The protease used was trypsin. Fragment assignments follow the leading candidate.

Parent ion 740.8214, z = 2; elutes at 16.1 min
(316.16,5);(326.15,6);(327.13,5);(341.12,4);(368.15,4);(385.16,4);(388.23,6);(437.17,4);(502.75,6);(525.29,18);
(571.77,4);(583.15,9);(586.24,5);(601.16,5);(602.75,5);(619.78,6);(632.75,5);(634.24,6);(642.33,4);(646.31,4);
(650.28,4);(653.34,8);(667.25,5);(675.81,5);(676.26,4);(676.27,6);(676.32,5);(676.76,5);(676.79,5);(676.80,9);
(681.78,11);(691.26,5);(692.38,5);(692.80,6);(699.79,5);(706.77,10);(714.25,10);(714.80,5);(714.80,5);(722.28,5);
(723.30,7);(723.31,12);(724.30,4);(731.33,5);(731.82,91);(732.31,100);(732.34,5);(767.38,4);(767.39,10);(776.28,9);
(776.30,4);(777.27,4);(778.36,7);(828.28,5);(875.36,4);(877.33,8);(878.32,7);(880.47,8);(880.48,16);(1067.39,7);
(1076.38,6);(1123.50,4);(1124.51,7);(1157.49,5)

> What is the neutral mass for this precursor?
Subtract 1.00728 from the m/z and multiply the result by 2: 1479.628 Da.

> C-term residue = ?
R = arginine.

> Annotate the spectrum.
mz,ion
388.23,y3
525.29,y4
583.15,b4-H2O
601.16,b4
653.34,y5
714.25,b5
731.82,parent-H2O^2
732.31,parent-NH3^2
767.39,y6
828.28,b6
880.47,y7
1076.38,b8-NH3
1123.50,y8

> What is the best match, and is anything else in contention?
ENNY(+79.97)LNQHVNR, confident

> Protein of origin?
Nucleolar and spindle-associated protein 1 (NUSAP1, Q9BXS6), residues 385 to 395.

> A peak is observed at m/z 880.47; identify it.
It is y7 at m/z 880.47: the last 7 residues (LNQHVNR), charge 1+.

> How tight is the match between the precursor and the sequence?
Theoretical m/z = 740.8201, thus error = +1.8 ppm.

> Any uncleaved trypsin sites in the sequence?
Missed sites: 0.